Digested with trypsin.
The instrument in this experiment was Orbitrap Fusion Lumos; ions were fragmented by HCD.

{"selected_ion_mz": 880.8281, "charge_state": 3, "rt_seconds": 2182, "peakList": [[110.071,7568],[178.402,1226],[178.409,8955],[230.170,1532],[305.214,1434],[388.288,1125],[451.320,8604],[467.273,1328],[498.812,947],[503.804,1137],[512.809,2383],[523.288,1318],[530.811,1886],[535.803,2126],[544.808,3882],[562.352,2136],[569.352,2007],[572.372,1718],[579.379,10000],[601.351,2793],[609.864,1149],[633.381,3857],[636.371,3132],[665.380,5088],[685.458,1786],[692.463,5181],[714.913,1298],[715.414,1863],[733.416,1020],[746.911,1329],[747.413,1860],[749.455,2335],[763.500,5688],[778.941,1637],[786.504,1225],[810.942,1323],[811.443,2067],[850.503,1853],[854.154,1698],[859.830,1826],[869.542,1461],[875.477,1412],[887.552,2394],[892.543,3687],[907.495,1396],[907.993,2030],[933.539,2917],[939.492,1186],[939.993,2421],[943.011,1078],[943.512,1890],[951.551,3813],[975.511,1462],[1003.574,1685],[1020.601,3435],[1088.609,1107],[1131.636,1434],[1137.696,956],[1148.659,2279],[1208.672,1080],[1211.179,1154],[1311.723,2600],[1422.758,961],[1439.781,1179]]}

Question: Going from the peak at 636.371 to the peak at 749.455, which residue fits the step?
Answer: Between the peaks lies a gap of 113.084, matching leucine or isoleucine (L/I), for which the residue mass is 113.084.

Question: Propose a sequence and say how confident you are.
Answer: [TMTpro]-M[Oxidation]AIITTHLQYQQEAIQK[TMTpro]
Chance of being right: 0.99

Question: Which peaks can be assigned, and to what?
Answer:
- y2+, 579.379
- y1+, 451.320
- imm H, 110.071
- y4+, 763.500
- y3+, 692.463
- b9++, 665.380
- b7++, 544.808
- b6+, 951.551
- y5+, 892.543
- y6+, 1020.601
- b3+, 636.371
- b6-H2O+, 933.539
- b8++, 601.351
- y8+, 1311.723
- b13++ isotope, 939.993
- b6-CH4SO+, 887.552
- b4+, 749.455
- y7+, 1148.659
- y2-NH3+, 562.352
- b7-H2O++, 535.803
- b11++ isotope, 811.443
- b10++ isotope, 747.413
- b5+, 850.503
- b4-CH4SO+, 685.458
- b3-CH4SO+, 572.372
- y6-NH3+, 1003.574
- whole tag, 305.214
- y7-NH3+, 1131.636
- b10++, 746.911
- b11++, 810.942
- b2+, 523.288
- b5-CH4SO+, 786.504
- b13++, 939.492
- y9+, 1439.781
- b7+, 1088.609
- y9-NH3+, 1422.758
- b8-CH4SO+, 1137.696

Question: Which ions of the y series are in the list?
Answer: y1, y2, y3, y4, y5, y6, y7, y8 and y9.